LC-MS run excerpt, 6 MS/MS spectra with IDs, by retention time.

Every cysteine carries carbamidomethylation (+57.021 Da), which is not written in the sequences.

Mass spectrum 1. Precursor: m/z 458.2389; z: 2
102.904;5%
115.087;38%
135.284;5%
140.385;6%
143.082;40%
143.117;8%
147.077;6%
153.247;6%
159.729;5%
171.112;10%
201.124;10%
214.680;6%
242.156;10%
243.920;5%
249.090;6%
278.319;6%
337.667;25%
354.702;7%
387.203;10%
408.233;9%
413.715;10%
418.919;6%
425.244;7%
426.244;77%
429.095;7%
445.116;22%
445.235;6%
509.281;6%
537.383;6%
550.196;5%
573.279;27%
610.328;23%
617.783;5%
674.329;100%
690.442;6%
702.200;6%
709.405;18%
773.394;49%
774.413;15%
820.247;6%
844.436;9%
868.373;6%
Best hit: AAVTM[Oxidation]PSSK[Label:13C(6)15N(2)] (0.99)
Precursor error: +1.1 ppm; Matched intensity: 58%; Source protein: Small ribosomal subunit protein uS8 (rpsH, P0A7W9); Organism: Escherichia coli
Assigned peaks: 115.087 = a2, 143.082 = b2, 143.117 = int(AV-CO), 171.112 = int(AV), 201.124 = int(VT), 249.090 = int(TM[Oxidation]), 337.667 = y6 2+, 387.203 = y7 2+, 408.233 = y4-H2O, 413.715 = y8-H2O 2+, 426.244 = y4, 509.281 = y5-CH4SO, 573.279 = y5, 610.328 = y6-CH4SO, 709.405 = y7-CH4SO, 773.394 = y7, 844.436 = y8

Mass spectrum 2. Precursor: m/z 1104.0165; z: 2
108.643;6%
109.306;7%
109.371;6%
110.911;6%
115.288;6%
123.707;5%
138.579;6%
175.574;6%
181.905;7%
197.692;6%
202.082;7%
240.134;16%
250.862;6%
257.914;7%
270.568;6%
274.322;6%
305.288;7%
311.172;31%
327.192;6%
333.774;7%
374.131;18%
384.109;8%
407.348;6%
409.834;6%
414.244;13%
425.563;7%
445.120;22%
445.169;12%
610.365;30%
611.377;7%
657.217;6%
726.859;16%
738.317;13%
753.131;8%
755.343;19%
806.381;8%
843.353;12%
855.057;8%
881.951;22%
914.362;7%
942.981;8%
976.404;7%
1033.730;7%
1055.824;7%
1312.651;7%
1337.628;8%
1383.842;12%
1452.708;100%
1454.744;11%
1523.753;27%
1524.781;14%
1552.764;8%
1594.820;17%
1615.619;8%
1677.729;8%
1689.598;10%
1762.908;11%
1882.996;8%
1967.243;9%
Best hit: NSGDAPAAAPGNNETTEPVGTTK[Label:13C(6)15N(2)] (0.90)
Precursor error: -2.0 ppm; Matched intensity: 52%; Source protein: Intermembrane phospholipid transport system binding protein MlaD (mlaD, P64605); Organism: Escherichia coli
Assigned peaks: 202.082 = b2, 240.134 = int(APA), 311.172 = int(APAA), 374.131 = b4, 414.244 = y4, 445.169 = b5, 610.365 = y6, 611.377 = y6 isotope, 726.859 = y14 2+, 738.317 = b9-NH3, 755.343 = b9, 881.951 = y18 2+, 1337.628 = y13-H2O, 1452.708 = y14, 1523.753 = y15, 1524.781 = y15 isotope, 1677.729 = b18-NH3

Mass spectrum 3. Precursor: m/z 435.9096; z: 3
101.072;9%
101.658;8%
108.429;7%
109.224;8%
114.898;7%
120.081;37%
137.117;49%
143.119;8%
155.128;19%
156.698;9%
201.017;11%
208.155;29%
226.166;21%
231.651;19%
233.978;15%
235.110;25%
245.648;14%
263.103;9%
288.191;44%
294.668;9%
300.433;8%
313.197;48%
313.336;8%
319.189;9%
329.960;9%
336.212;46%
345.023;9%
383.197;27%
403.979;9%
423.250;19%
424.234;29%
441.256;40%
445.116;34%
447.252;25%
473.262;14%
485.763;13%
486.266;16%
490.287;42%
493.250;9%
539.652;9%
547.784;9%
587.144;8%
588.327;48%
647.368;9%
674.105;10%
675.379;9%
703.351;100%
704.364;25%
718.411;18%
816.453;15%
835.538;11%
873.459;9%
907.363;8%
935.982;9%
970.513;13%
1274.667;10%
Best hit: AK[Label:13C(6)15N(2)]QPGLDFQSAK[Label:13C(6)15N(2)] (0.99)
Precursor error: +0.8 ppm; Matched intensity: 67%; Source protein: Protein translocase subunit SecY (secY, P0AGA4); Organism: Escherichia coli
Assigned peaks: 101.072 = immonium Q, 120.081 = immonium F, 137.117 = y1-H2O, 155.128 = y1, 208.155 = b2, 226.166 = y2, 235.110 = int(DF-CO), 245.648 = b5 2+, 263.103 = int(DF), 294.668 = y5 2+, 313.197 = y3, 319.189 = b3-NH3, 336.212 = b3, 383.197 = int(PGLD), 423.250 = y4-H2O, 424.234 = y4-NH3, 441.256 = y4, 473.262 = b5-NH3, 485.763 = y9 2+, 490.287 = b5, 588.327 = y5, 703.351 = y6, 704.364 = y6 isotope, 718.411 = b7, 816.453 = y7, 873.459 = y8, 970.513 = y9

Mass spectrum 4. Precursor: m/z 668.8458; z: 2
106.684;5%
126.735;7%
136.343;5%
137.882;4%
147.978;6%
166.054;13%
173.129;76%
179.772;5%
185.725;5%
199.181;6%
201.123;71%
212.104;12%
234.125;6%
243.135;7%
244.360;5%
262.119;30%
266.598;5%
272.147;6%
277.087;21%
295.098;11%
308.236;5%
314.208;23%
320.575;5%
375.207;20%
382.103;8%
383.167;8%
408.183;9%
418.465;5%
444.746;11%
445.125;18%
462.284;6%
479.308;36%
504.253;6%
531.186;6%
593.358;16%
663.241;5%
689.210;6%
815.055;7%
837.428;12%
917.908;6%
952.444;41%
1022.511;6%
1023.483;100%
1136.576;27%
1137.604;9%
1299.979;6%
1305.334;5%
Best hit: SLIADEDNPNLK[Label:13C(6)15N(2)] (0.99)
Precursor error: +0.7 ppm; Matched intensity: 58%; Source protein: Iron-sulfur cluster insertion protein ErpA (erpA, P0ACC5); Organism: Escherichia coli
Assigned peaks: 173.129 = a2, 201.123 = b2, 212.104 = int(NP), 314.208 = b3, 462.284 = y4-NH3, 479.308 = y4, 593.358 = y5, 837.428 = y7, 952.444 = y8, 1023.483 = y9, 1136.576 = y10

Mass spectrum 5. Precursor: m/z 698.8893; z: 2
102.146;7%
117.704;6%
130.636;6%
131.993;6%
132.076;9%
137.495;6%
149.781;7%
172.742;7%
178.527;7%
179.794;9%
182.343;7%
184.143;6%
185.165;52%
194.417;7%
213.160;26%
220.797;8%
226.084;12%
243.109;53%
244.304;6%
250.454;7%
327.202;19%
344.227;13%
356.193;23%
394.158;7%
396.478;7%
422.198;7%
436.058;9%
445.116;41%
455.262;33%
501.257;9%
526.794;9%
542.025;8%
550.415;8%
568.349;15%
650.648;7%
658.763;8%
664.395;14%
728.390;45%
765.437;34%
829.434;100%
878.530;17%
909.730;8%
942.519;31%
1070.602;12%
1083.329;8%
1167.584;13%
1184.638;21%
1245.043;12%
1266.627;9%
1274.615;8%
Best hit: VINQLTGGLAGM[Oxidation]AK[Label:13C(6)15N(2)] (0.90)
Precursor error: +0.4 ppm; Matched intensity: 64%; Source protein: Dihydrolipoyl dehydrogenase (lpdA, P0A9P2); Organism: Escherichia coli
Assigned peaks: 185.165 = a2, 213.160 = b2, 243.109 = int(NQ), 327.202 = b3, 356.193 = int(INQ), 455.262 = b4, 501.257 = y5, 526.794 = y11-H2O 2+, 568.349 = b5, 664.395 = y8-CH4SO, 728.390 = y8, 765.437 = b8-H2O, 829.434 = y9, 878.530 = b9-H2O, 942.519 = y10, 1167.584 = y12-NH3, 1184.638 = y12

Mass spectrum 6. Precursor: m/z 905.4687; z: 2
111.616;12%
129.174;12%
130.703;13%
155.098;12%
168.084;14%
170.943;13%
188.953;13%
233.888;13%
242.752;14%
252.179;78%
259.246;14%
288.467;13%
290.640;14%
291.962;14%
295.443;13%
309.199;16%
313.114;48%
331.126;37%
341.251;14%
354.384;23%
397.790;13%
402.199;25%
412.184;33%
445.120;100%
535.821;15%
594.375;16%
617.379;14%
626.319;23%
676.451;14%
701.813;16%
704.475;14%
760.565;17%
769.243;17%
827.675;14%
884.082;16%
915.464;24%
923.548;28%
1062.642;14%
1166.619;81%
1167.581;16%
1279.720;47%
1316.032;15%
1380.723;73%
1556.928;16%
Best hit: GGDTVTLNETDLTQIPK[Label:13C(6)15N(2)] (0.90)
Precursor error: -1.0 ppm; Matched intensity: 44%; Source protein: Acid stress chaperone HdeB (hdeB, P0AET2); Organism: Escherichia coli
Assigned peaks: 252.179 = y2, 313.114 = b4-H2O, 331.126 = b4, 412.184 = b5-H2O, 594.375 = y5, 626.319 = b7-H2O, 923.548 = y8, 1166.619 = y10, 1279.720 = y11, 1380.723 = y12

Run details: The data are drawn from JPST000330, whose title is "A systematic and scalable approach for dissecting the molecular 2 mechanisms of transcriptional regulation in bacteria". Organism of origin: Escherichia coli. The study combines massively parallel reporter assays, DNA affinity chromatography with SILAC mass spectrometry, and information-theoretic modelling to dissect bacterial promoters in Escherichia coli. Promoter DNA regions, such as those of dgoR and purT, are used as baits to identify the transcription factors that bind them, with scrambled DNA as a control. enzyme=trypsin. Run on LTQ Orbitrap Elite, fragmented with HCD.